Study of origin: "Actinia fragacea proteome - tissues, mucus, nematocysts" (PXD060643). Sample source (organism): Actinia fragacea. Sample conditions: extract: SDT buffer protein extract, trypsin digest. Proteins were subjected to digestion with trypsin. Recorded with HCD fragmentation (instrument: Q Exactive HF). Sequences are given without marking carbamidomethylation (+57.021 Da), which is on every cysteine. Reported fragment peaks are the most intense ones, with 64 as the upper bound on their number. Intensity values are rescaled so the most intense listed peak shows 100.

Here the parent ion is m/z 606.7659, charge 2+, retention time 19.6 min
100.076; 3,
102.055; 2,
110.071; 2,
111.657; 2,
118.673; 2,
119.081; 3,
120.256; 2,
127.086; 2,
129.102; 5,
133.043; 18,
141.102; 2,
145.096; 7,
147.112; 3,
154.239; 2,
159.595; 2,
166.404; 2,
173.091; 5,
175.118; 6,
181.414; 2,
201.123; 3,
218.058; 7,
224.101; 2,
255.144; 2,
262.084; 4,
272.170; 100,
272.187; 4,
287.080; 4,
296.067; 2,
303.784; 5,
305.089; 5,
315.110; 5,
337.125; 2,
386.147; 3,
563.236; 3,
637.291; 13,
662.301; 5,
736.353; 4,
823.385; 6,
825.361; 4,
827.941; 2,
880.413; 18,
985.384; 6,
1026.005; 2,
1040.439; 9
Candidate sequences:
1) ATCGSVSYDPR | firm
PTMs: only the fixed ones; Molecular formula: C49H77N15O19S; Calculated mass: 1211.5241 Da; Mass error: -5.6 ppm; Explained intensity: 73%; Observed mass: 1211.517 Da
Fragment matches:
100.076; 3 none,
102.055; 2 none,
110.071; 2 none,
111.657; 2 none,
118.673; 2 none,
119.081; 3 none,
120.256; 2 none,
127.086; 2 none,
129.102; 5 none,
133.043; 18 Imm-C(cam),
141.102; 2 none,
145.096; 7 a2,
147.112; 3 none,
154.239; 2 none,
159.595; 2 none,
166.404; 2 none,
173.091; 5 b2,
175.118; 6 y1,
181.414; 2 none,
201.123; 3 none,
218.058; 7 internal CG,
224.101; 2 none,
255.144; 2 y2-NH3,
262.084; 4 internal TC,
272.170; 100 y2,
272.187; 4 none,
287.080; 4 internal CGS-H2O,
296.067; 2 none,
303.784; 5 none,
305.089; 5 internal CGS,
315.110; 5 b3-H2O,
337.125; 2 none,
386.147; 3 none,
563.236; 3 none,
637.291; 13 y5,
662.301; 5 none,
736.353; 4 y6,
823.385; 6 y7,
825.361; 4 none,
827.941; 2 none,
880.413; 18 y8,
985.384; 6 none,
1026.005; 2 none,
1040.439; 9 y9